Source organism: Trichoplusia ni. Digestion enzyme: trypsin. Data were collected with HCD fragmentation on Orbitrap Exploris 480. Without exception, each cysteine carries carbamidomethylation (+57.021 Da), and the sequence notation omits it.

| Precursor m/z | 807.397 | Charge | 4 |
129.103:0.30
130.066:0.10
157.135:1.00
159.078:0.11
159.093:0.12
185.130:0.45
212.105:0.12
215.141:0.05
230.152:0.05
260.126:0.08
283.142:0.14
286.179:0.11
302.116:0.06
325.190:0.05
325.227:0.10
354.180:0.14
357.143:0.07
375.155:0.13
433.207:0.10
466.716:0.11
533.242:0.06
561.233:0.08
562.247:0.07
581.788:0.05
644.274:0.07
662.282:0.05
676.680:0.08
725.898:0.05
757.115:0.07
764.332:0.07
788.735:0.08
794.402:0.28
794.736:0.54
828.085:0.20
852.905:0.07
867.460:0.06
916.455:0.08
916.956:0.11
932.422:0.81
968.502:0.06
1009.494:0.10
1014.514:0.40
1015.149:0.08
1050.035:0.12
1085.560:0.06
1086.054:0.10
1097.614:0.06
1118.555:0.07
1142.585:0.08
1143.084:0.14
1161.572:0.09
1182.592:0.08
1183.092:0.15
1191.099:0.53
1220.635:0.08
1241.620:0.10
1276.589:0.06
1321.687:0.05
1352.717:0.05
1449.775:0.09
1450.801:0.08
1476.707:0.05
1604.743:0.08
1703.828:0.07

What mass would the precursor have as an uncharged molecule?
The neutral mass is 3225.559 Da, from (m/z − 1.00728) × 4.

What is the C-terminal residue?
It is lysine (K).

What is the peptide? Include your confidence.
AITGTDWTPNAAPVKVEAQDTKPAAMEGGGDK
Posterior probability: 99%

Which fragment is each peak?
129.103 [y1-H2O], 157.135 [a2], 159.078 [internal TG], 159.093 [imm W], 185.130 [b2], 212.105 [internal PN], 215.141 [internal IT], 230.152 [internal TK], 260.126 [internal TGT], 283.142 [internal PNA], 286.179 [b3], 302.116 [internal DW], 325.190 [b4-H2O], 325.227 [internal PVK], 354.180 [y11+++], 375.155 [internal TGTD], 433.207 [y5], 466.716 [y10++], 562.247 [y6], 676.680 [y20+++], 764.332 [y8], 794.402 [y24+++], 794.736 [y24+++ 13C], 828.085 [y25+++], 867.460 [b17-H2O++], 916.455 [y18++], 916.956 [y18++ 13C], 932.422 [y10], 1014.514 [y20++], 1050.035 [y21++], 1085.560 [y22++], 1086.054 [y22++ 13C], 1142.585 [y23++], 1143.084 [y23++ 13C], 1161.572 [y12], 1182.592 [y24-NH3++], 1183.092 [y24-NH3++ 13C], 1191.099 [y24++], 1241.620 [y25++], 1276.589 [y13], 1604.743 [y16], 1703.828 [y17]

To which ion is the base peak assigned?
m/z 157.135 is due to a2, that is, the first 2 residues (AI), charge 1+, minus CO.

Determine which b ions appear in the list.
b2 and b3.

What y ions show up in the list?
y5, y6, y8, y10, y11, y12, y13, y16, y17, y18, y20, y21, y22, y23, y24 and y25.